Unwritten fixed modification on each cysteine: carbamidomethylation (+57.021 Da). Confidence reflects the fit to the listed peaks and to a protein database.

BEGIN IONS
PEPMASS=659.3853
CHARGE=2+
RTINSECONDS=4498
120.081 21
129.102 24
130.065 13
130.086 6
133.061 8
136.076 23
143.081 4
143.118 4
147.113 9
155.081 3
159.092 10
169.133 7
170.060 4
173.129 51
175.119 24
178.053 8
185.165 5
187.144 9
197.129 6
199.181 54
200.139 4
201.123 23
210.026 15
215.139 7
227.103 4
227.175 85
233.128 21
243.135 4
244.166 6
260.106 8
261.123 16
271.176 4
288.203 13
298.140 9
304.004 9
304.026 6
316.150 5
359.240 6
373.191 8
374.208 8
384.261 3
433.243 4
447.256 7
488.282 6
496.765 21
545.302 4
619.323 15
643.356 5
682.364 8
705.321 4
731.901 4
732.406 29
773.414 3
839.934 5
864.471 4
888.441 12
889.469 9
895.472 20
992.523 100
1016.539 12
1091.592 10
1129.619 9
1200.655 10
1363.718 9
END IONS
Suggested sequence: LLVPYLMEAIR
Match confidence: 99%
Modifications: none
Formula: C62H104N14O15S
Taxon: Homo sapiens
Measured neutral mass: 1316.756 Da
Stretches of unproven order: none
Identified fragments: y8 (992.523), b2 (227.175), a2 (199.181), y6 (732.406), y1 (175.119), Y immonium (136.076), y8++ (496.765), int PY-CO (233.128), y7 (895.472), int PY (261.123), y5 (619.323), y2 (288.203), y9 (1091.592), int PYL (374.208), int VP-CO (169.133), int VP (197.129), y4 (488.282), y3 (359.240), y2-NH3 (271.176)

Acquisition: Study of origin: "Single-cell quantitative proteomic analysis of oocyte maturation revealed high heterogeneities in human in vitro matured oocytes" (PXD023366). The sample was sourced from Homo sapiens. Sample details: material: oocyte (single cell); time: metaphase II; treatment: in vivo maturation. For digestion, trypsin was used. Fragment spectra were generated by HCD and measured on Q Exactive HF.